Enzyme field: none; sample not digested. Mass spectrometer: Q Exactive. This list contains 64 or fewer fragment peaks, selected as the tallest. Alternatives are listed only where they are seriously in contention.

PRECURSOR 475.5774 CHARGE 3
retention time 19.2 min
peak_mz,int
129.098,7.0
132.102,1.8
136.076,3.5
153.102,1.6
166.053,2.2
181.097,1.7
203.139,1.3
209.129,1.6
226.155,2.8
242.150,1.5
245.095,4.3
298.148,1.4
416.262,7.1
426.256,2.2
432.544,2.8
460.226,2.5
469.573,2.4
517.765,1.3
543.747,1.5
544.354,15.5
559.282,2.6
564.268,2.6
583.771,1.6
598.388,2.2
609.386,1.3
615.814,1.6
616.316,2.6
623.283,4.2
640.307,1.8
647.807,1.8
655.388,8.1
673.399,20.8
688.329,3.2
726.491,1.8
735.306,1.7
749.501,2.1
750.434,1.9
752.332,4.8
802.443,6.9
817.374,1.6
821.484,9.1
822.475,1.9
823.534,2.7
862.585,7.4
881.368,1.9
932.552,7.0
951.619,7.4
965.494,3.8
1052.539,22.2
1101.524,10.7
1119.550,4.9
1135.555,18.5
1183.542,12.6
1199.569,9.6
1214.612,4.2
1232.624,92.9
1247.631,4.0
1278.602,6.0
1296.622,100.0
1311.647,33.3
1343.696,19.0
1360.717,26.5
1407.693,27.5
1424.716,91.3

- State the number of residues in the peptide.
  A total of 11 residues.

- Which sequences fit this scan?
  - KPM(+15.99)SYEEKRQL (prob. 99%)

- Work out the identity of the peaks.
  132.102 (y(1)+) | 416.262 (y(3)+) | 544.354 (y(4)+) | 673.399 (y(5)+) | 802.443 (y(6)+) | 965.494 (y(7)+) | 1052.539 (y(8)+) | 1199.569 (y(9)+) | 1296.622 (y(10)+) | 226.155 (b(2)+) | 460.226 (b(4)+) | 623.283 (b(5)+) | 752.332 (b(6)+) | 881.368 (b(7)+) | 242.150 (y(2)-H2O+) | 655.388 (y(5)-H2O+) | 517.765 (y(8)-H2O++) | 1232.624 (y(10)-CH4SO+) | 1278.602 (y(10)-H2O+) | 640.307 (y(10)-NH3++) | 209.129 (b(2)-NH3+) | 688.329 (b(6)-CH4SO+) | 735.306 (b(6)-NH3+) | 817.374 (b(7)-CH4SO+) | 469.573 (precursor-H2O+++) | 1424.716 (precursor+) | 136.076 (Y immonium)

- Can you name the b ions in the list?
  b2, b4, b5, b6 and b7.